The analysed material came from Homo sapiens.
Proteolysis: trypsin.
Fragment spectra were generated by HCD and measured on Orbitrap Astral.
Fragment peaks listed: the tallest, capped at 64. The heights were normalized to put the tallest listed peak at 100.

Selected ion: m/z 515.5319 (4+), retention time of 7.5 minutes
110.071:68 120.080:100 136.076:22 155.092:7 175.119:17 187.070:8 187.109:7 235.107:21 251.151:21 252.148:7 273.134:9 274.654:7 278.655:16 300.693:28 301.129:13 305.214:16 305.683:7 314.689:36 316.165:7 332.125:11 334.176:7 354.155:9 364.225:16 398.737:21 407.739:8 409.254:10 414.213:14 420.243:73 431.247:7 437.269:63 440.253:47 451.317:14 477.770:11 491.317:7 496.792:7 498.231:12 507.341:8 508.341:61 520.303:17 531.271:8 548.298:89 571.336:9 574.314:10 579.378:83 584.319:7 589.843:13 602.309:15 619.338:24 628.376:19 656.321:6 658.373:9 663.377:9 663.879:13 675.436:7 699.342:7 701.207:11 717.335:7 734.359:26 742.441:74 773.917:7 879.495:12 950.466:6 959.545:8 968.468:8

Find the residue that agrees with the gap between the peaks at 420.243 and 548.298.
The gap comes to 128.055. The residue that fits is glutamine (Q), residue mass 128.059.

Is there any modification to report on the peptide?
Yes. Reportable: a TMTpro tag on the N-terminus and a TMTpro tag on K13.

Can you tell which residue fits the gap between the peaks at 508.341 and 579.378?
Between the peaks lies a gap of 71.037, matching alanine (A), for which the residue mass is 71.037.

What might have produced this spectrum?
(tmtpro)-DQADFSVLHYAGK(tmtpro) - almost certain

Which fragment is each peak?
y1 = 451.317 | y2 = 508.341 | y3 = 579.378 | y4 = 742.441 | y5 = 879.495 | y5²⁺ = 440.253 | y6²⁺ = 496.792 | y8²⁺ = 589.843 | y9²⁺ = 663.377 | b1 = 420.243 | b2 = 548.298 | b3 = 619.338 | b4 = 734.359 | b6 = 968.468 | y2-NH3 = 491.317 | b2-NH3 = 531.271 | b3-NH3 = 602.309 | b4-NH3 = 717.335 | b6-H2O = 950.466 | a2 = 520.303 | int. AD = 187.070 | int. SV = 187.109 | int. FS = 235.107 | int. LH = 251.151 | int. HY-CO = 273.134 | int. HY = 301.129 | int. FSV-H2O = 316.165 | int. FSV = 334.176 | int. LHY = 414.213 | imm(H) = 110.071 | imm(F) = 120.080 | imm(Y) = 136.076 | cleaved tag = 305.214 | y9²⁺ iso1 = 663.879

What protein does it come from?
Myosin-14 (MYH14, Q7Z406), residues 590 to 602.

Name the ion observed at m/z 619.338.
The ion b3 gives the peak at m/z 619.338; it corresponds to the first 3 residues (DQA), charge 1+.

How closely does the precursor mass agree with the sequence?
Theoretical m/z 515.5331; mass error -2.3 ppm.

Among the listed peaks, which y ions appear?
y1, y2, y3, y4, y5, y6, y8 and y9.